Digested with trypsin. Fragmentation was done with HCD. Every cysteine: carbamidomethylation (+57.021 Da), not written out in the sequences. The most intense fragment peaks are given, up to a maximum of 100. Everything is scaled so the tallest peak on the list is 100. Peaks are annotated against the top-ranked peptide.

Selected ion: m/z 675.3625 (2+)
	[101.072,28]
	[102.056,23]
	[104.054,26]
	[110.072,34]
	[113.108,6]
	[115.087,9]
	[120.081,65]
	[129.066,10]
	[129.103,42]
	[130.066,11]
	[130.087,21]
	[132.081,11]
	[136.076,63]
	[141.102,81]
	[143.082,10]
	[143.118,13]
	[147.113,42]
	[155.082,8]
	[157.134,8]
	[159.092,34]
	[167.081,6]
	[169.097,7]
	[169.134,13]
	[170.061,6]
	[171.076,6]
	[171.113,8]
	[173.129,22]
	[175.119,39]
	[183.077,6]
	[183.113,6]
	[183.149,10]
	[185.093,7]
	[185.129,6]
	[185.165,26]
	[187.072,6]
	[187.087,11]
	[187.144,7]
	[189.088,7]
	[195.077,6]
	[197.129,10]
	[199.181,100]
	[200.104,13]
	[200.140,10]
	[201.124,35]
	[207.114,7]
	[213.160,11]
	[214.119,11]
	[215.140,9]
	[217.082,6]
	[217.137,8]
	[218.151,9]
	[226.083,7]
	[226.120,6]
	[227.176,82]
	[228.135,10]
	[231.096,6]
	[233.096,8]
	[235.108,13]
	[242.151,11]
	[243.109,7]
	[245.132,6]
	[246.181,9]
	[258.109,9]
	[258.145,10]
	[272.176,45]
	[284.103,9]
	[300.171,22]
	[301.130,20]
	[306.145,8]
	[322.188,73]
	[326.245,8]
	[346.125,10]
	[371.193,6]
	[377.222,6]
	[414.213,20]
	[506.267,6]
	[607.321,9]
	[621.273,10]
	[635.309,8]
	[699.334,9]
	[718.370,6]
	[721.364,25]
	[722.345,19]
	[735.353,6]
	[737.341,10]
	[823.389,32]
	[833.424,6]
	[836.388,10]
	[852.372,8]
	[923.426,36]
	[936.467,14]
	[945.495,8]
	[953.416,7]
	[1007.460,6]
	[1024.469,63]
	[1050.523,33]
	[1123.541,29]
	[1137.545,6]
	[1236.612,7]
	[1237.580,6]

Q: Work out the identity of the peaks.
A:
- 175.119: y1 +R
- 322.188: y2 +F
- 607.321: y5 +GLD
- 721.364: y6 +N
- 836.388: y7 +D
- 923.426: y8 +S
- 1024.469: y9 +T
- 1123.541: y10 +V
- 227.176: b2 +LL
- 326.245: b3 +V
- 199.181: a2
- 120.081: immonium F

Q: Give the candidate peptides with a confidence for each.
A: LLVTSDNGLDFR [high]
Looks chimeric with: IWNLTSEEMVK, charge 2, m/z 675.34; its peaks: y1 147.113, y2 246.181, b2 300.171, y3 377.222, b3 414.213, y4 506.267, y5 635.309, y6 722.345, y7 823.389, y8 936.467, y9 1050.523